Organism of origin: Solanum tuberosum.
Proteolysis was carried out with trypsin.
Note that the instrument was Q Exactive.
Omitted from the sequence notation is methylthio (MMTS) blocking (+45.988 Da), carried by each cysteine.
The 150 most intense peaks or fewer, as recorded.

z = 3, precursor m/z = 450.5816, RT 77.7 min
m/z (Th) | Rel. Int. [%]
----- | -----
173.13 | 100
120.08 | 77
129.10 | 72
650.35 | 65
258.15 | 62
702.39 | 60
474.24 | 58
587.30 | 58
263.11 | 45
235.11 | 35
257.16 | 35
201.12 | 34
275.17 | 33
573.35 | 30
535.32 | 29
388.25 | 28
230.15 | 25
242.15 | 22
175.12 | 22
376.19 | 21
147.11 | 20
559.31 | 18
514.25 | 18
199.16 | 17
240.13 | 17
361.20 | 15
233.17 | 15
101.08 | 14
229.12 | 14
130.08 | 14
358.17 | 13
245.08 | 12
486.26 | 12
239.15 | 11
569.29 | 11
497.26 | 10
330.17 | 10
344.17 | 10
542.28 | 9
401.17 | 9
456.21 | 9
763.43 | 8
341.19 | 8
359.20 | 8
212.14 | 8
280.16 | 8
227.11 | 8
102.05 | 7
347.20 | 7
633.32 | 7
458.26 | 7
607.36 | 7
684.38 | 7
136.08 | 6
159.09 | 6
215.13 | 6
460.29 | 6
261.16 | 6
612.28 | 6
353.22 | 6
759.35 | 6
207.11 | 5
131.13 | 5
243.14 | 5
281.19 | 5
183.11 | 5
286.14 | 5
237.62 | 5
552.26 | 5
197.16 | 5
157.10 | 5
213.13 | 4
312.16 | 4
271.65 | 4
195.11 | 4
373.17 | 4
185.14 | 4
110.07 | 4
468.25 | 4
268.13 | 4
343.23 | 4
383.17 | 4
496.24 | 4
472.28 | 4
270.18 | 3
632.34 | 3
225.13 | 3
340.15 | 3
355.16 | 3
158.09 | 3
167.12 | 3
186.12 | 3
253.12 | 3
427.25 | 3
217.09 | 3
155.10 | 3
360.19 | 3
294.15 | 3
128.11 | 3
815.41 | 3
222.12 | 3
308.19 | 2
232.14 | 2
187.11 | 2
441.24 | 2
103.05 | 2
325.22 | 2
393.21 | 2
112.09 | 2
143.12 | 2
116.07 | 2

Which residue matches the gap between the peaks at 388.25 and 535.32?
The observed gap, 147.07, agrees with the residue mass of phenylalanine (F), 147.07.

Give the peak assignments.
147.11: y1 | 275.17: y2 | 388.25: y3 | 535.32: y4 | 650.35: y5 | 763.43: y6 | 230.15: b2 | 587.30: b5 | 815.41: b7 | 129.10: y1-H2O | 257.16: y2-H2O | 258.15: y2-NH3 | 632.34: y5-H2O | 633.32: y5-NH3 | 212.14: b2-H2O | 456.21: b4-H2O | 569.29: b5-H2O | 559.31: a5 | 355.16: KED-H2O internal | 373.17: KED internal | 376.19: IDF internal | 486.26: KEDI internal | 102.05: imm(E) | 120.08: imm(F)

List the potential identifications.
TKEDIIDFIQK
Match confidence: 0.99
Other candidates: n/a

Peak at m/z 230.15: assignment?
The peak at m/z 230.15 is the ion b2, which here means the first 2 residues (TK), charge 1+.

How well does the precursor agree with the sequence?
Error -0.6 ppm vs. calculated m/z 450.5819.